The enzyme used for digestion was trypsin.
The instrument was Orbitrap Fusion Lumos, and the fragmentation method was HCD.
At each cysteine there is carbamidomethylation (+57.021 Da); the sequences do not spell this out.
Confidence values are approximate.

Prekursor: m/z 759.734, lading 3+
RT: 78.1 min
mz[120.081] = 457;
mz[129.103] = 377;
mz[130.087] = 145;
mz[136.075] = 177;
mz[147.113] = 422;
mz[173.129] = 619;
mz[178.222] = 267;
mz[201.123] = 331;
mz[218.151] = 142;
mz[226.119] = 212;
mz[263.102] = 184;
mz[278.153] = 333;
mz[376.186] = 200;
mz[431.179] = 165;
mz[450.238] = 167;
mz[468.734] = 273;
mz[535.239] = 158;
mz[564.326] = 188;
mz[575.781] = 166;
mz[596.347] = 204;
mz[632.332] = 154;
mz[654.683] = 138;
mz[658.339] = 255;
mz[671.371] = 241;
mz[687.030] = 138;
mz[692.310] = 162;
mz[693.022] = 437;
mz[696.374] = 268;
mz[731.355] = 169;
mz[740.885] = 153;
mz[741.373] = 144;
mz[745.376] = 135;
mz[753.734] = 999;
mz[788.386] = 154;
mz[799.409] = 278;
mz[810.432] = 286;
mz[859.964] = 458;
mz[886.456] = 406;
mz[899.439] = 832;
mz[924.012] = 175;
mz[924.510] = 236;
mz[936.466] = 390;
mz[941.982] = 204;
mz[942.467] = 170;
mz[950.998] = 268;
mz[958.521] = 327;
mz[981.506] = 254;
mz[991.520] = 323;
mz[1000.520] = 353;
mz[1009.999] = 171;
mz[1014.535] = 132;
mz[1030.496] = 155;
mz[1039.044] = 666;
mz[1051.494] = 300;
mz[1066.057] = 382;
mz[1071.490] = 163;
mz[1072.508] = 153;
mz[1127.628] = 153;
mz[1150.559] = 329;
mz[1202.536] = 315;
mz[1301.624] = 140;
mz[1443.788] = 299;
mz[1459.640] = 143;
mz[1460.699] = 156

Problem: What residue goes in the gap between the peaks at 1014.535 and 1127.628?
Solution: Measured gap 113.093 versus residue mass 113.084: a match to leucine or isoleucine (L/I).

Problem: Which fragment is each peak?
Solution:
147.113: y1+
278.153: y2+
799.409: y7+
936.466: y8+
468.734: y8++
1051.494: y9+
1150.559: y10+
575.781: y10++
632.332: y11++
696.374: y12++
810.432: y14++
859.964: y15++
924.012: y16++
981.506: y17++
654.683: y17+++
1039.044: y18++
201.123: b2+
431.179: b4+
658.339: b6+
886.456: b8+
1014.535: b9+
1127.628: b10+
564.326: b10++
671.371: b12++
950.998: b17++
1000.520: b18++
1066.057: b19++
129.103: y1-H2O+
130.087: y1-NH3+
745.376: y13-NH3++
941.982: b17-H2O++
942.467: b17-NH3++
991.520: b18-H2O++
173.129: a2+
753.734: parent-H2O+++
120.081: F immonium
924.510: y16++ 13C

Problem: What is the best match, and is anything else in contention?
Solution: {"SLDDKVLDKIVDHTSFSVMK": "99%"}